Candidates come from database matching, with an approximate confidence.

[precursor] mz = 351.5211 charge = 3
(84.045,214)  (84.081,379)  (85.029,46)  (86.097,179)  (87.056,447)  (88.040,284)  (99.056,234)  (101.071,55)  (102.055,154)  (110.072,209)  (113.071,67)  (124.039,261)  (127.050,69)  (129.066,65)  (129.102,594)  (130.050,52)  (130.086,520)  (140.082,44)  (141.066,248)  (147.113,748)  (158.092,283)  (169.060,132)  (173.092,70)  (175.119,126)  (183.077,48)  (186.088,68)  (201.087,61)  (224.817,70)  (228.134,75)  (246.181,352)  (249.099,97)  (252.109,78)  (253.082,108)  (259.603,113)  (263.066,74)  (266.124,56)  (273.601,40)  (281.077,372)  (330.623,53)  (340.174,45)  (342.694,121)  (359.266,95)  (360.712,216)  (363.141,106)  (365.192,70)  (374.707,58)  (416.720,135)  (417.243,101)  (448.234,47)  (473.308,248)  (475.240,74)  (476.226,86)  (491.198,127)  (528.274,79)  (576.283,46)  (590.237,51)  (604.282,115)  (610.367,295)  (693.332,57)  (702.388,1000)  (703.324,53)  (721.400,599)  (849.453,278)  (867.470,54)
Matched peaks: {"y1+": 147.11, "y2+": 246.18, "y3+": 359.27, "y4+": 473.31, "y5+": 610.37, "y7+": 867.47, "b2+": 186.09, "y1-H2O+": 129.10, "y1-NH3+": 130.09, "y6-NH3+": 721.40, "y7-H2O+": 849.45, "b2-NH3+": 169.06, "a1+": 87.06, "a2+": 158.09, "int HNL": 365.19, "E-H2O immonium": 84.05, "K-NH3 immonium": 84.08, "L/I immonium": 86.10, "Q immonium": 101.07, "E immonium": 102.06, "H immonium": 110.07}
ID: NAEQHNLVK
Confidence in the match: near certain, 99%
Molecular formula: C44H73N15O15; Mass error: +0.4 ppm; Matched intensity: 53%; Backbone bonds with an ion: 6 of 8; Protein match: Small ribosomal subunit protein uS10 (RPS20, P38701); Precursor neutral mass: 1051.541 Da; Order not shown by the fragments: N1-A2, E3-Q4

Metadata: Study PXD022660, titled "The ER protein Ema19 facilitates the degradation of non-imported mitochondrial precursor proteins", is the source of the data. Species listed for the study: Chlamydomonas reinhardtii and Saccharomyces cerevisiae. Conditions of this sample: material: cell lysate; medium: full medium with 2% glucose; extract: GFP-Trap co-immunoprecipitation, on-bead tryptic digest. Protease for the digest: trypsin. Acquisition instrument: Q Exactive HF. Where isotope peaks gave a fragment's charge, it was converted to its singly charged m/z.